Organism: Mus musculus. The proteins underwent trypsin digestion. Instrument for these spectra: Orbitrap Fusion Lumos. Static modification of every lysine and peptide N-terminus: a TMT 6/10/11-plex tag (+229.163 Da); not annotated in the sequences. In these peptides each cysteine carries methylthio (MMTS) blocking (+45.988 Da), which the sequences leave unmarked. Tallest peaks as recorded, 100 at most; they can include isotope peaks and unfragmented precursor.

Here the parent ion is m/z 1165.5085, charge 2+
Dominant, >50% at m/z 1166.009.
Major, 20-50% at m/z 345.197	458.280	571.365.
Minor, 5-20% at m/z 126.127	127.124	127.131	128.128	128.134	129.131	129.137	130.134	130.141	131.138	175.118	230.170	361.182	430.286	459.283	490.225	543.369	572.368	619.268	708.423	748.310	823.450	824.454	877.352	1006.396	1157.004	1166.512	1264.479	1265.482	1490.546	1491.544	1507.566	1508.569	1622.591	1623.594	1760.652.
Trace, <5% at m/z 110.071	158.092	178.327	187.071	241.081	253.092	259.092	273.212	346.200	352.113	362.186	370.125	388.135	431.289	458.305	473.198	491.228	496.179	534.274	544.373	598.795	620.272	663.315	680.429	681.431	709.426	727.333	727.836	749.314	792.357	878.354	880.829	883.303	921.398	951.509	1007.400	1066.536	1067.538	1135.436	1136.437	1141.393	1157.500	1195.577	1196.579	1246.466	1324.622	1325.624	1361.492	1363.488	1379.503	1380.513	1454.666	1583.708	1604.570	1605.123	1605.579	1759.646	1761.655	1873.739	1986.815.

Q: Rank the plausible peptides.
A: DLIHDQDEEEEEEEGQ[Deamidated]R
Reliability: confident

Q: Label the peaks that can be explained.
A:
y1 +R 175.118
y3 +GQ[Deamidated] 361.182
y4 +E 490.225
y5 +E 619.268
y6 +E 748.310
y7 +E 877.352
y8 +E 1006.396
y9 +E 1135.436
y10 +E 1264.479
y11 +D 1379.503
y12 +Q 1507.566
y13 +D 1622.591
y14 +H 1759.646
b1 +D 345.197
b2 +L 458.280
b3 +I 571.365
b4 +H 708.423
b5 +D 823.450
b6 +Q 951.509
b7 +D 1066.536
b8 +E 1195.577
b9 +E 1324.622
b10++ +E 727.333
y1-NH3 158.092
y4-NH3 473.198
y10-H2O 1246.466
y11-H2O 1361.492
y12-NH3 1490.546
y13-H2O 1604.570
a2 430.286
a3 543.369
a4 680.429
parent-NH3++ 1157.004
internal EG 187.071
internal EE-H2O 241.081
internal HD 253.092
internal EE 259.092
internal EEE-H2O 370.125
internal EEE 388.135
internal HDQD 496.179
immonium H 110.071
intact tag 230.170
reporter ion 126.127
reporter ion 127.124
reporter ion 127.131
reporter ion 128.128
reporter ion 128.134
reporter ion 129.131
reporter ion 129.137
reporter ion 130.134
reporter ion 130.141
reporter ion 131.138
b1 iso1 346.200
y3 iso1 362.186
a2 iso1 431.289
b2 iso1 459.283
y4 iso1 491.228
a3 iso1 544.373
b3 iso1 572.368
y5 iso1 620.272
a4 iso1 681.431
b4 iso1 709.426
b10++ iso1 727.836
y6 iso1 749.314
b5 iso1 824.454
y7 iso1 878.354
y8 iso1 1007.400
b7 iso1 1067.538
y9 iso1 1136.437
parent-NH3++ iso1 1157.500
y10 iso1 1265.482
b9 iso1 1325.624
y11 iso1 1380.513
y12-NH3 iso1 1491.544
y12 iso1 1508.569
y13-H2O iso1 1605.579
y13 iso1 1623.594

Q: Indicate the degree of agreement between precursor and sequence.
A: m/z calculated: 1165.5089. Resulting error: -0.4 ppm.

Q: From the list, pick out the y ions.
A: y1, y3, y4, y5, y6, y7, y8, y9, y10, y11, y12, y13 and y14.

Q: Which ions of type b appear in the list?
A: b1, b2, b3, b4, b5, b6, b7, b8, b9 and b10.

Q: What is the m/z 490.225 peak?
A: mz=490.225; ion=y4; description=the last 4 residues (EGQR), charge 1+